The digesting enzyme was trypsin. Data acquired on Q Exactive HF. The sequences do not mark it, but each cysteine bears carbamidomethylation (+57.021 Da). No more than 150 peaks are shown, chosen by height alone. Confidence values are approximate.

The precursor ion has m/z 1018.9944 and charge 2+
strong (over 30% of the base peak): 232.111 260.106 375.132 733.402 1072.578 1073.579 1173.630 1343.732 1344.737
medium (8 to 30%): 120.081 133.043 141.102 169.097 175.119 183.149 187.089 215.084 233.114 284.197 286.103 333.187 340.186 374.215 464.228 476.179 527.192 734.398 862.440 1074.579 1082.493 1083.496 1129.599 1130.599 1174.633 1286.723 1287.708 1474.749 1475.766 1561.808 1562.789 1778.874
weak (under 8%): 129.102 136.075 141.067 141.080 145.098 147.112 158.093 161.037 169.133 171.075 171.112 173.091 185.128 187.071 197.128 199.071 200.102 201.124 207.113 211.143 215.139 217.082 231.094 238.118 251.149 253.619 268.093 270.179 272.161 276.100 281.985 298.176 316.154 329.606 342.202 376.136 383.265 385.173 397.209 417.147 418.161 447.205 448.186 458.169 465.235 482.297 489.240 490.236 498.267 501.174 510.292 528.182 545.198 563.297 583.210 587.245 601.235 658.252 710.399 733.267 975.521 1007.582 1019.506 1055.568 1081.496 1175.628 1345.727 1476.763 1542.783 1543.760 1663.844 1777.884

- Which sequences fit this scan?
  CVDTSMGLTPLEGLVMGTR
Posterior probability: 99%

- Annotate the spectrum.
  133.043: a1 | 158.093: y1-NH3 | 171.112: internal-GL | 175.119: y1 | 183.149: internal-PL-CO | 187.071: internal-EG | 197.128: internal-LT-H2O | 199.071: internal-DT-H2O | 211.143: internal-PL | 215.139: internal-LT | 217.082: internal-DT | 232.111: a2 | 233.114: a2 isotope | 260.106: b2 | 270.179: internal-GLV | 272.161: internal-GLT | 276.100: internal-SMG | 333.187: y3 | 340.186: internal-PLE | 375.132: b3 | 376.136: b3 isotope | 397.209: internal-PLEG | 447.205: y4-NH3 | 448.186: a4 | 458.169: b4-H2O | 464.228: y4 | 465.235: y4 isotope | 476.179: b4 | 510.292: internal-PLEGL | 545.198: b5-H2O | 563.297: y5 | 733.267: b7-H2O | 733.402: y7 | 862.440: y8 | 975.521: y9 | 1055.568: y10-NH3 | 1072.578: y10 | 1073.579: y10 isotope | 1074.579: y10 2nd isotope | 1173.630: y11 | 1174.633: y11 isotope | 1175.628: y11 2nd isotope | 1286.723: y12 | 1343.732: y13 | 1344.737: y13 isotope | 1561.808: y15 | 1777.884: y17

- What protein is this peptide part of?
  Acetate kinase (ackA, B4EZD9, Proteus mirabilis), residues 225 to 243.

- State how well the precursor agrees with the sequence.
  Since the calculated m/z is 1018.9943, the error works out to +0.1 ppm.

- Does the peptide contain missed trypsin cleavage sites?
  None.

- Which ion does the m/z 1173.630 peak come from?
  m/z 1173.630 is due to y11, that is, the last 11 residues (TPLEGLVMGTR), charge 1+.